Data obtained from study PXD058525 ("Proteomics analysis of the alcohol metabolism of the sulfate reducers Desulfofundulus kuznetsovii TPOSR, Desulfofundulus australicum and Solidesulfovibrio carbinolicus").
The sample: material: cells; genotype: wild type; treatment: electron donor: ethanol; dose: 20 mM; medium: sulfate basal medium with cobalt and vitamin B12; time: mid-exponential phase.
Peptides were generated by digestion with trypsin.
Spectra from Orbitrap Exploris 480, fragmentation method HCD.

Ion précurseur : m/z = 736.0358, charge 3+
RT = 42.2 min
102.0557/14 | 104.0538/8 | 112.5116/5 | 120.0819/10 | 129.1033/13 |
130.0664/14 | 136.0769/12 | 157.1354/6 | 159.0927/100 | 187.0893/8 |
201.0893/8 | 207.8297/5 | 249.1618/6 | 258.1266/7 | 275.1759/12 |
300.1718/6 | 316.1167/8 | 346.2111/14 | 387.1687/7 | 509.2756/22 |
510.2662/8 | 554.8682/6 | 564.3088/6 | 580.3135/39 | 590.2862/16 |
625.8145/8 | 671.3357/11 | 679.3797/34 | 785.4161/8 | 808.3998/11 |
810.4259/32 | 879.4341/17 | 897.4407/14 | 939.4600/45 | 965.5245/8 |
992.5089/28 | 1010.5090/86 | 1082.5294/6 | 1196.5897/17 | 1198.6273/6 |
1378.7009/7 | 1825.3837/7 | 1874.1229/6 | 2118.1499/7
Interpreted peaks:
275.1759,y3
346.2111,y4
509.2756,y5
580.3135,y6
679.3797,y7
810.4259,y8
939.4600,y9
897.4407,b9
1010.5090,b10
1196.5897,b11
129.1033,y1-H2O
564.3088,b6-H2O
808.3998,b8-H2O
879.4341,b9-H2O
992.5089,b10-H2O
590.2862,b11-NH3²⁺
625.8145,b12-NH3²⁺
1378.7009,b13-H2O
102.0557,a1
201.0893,internal EA
258.1266,internal WA
300.1718,internal LW
316.1167,internal DEA
387.1687,internal WAE
104.0538,immonium M
136.0769,immonium Y
159.0927,immonium W
Hits:
#1 EPGKGLDEALWAEMVAYAGAK [99%]
Mods: none
Theoretical neutral mass: 2205.0776 Da
Explained intensity: 82%
Protein: Ketose-bisphosphate aldolase (C3Y92_19605, A0A4P6HPT9)
Position in protein: 302-322
Precursor neutral mass: 2205.086 Da
Residues whose order the peaks leave open: E1-A9, G19-K21